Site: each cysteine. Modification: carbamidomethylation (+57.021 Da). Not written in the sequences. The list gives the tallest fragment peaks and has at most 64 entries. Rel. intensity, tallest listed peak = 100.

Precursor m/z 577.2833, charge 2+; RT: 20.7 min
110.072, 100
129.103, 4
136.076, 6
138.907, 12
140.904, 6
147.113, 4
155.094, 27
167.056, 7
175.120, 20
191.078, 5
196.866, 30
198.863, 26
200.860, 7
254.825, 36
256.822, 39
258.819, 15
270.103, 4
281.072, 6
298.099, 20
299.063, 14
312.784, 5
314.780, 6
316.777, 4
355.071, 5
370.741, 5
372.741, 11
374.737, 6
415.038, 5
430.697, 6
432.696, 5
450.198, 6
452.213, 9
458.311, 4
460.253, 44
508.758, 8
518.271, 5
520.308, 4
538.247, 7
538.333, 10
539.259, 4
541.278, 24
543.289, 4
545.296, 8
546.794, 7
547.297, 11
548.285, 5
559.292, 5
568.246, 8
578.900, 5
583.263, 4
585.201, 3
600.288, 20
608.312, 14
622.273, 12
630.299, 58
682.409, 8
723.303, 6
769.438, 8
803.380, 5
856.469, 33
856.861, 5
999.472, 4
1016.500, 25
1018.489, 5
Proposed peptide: HCSSHSGLIR - 99%
Theoretical neutral mass: 1152.5458 Da | Bond coverage: 6 of 9 | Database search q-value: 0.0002 | From protein: Small ribosomal subunit protein uS14 (CAALFM_CR08480CA, A0A1D8PTR4) | Protein positions: 23-32 | Neutral mass: 1152.552 Da
Fragment assignments: 175.120: y1, 458.311: y4, 682.409: y6, 769.438: y7, 856.469: y8, 1016.500: y9, 508.758: y9²⁺, 298.099: b2, 999.472: y9-NH3, 270.103: a2, 110.072: immonium H

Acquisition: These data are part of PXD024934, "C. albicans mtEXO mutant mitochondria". This sample is of Candida albicans origin. Experimental condition: material: isolated mitochondria; extract: FASP trypsin digest. The sample was digested using trypsin. Spectra were acquired by HCD fragmentation; the instrument was LTQ Orbitrap Elite.